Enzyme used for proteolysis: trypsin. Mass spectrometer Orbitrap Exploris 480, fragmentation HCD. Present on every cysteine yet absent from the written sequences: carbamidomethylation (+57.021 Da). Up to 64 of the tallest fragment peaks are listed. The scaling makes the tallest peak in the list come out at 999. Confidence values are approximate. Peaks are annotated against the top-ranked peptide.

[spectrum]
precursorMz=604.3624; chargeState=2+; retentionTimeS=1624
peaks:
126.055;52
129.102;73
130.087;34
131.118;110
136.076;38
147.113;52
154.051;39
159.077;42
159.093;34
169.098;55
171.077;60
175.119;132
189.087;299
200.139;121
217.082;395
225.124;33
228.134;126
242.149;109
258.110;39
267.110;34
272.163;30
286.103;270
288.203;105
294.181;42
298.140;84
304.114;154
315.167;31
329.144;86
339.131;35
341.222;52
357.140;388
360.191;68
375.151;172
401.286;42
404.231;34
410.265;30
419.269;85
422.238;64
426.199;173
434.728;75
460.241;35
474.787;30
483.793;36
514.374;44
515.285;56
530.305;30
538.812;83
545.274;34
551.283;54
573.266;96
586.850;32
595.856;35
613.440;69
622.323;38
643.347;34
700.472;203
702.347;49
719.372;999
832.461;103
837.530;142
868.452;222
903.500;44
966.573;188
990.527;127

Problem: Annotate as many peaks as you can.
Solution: y1 (175.119), y2 (288.203), y3 (401.286), y4 (514.374), y5 (613.440), y6 (700.472), y7 (837.530), y7++ (419.269), y8 (966.573), y8++ (483.793), b2 (242.149), y7-H2O++ (410.265), y8-H2O++ (474.787), y9-H2O++ (538.812), b2-NH3 (225.124), b8-NH3 (903.500)

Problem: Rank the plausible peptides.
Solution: LQEHSVILIR
Reliability: firm

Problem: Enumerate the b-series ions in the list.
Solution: b2.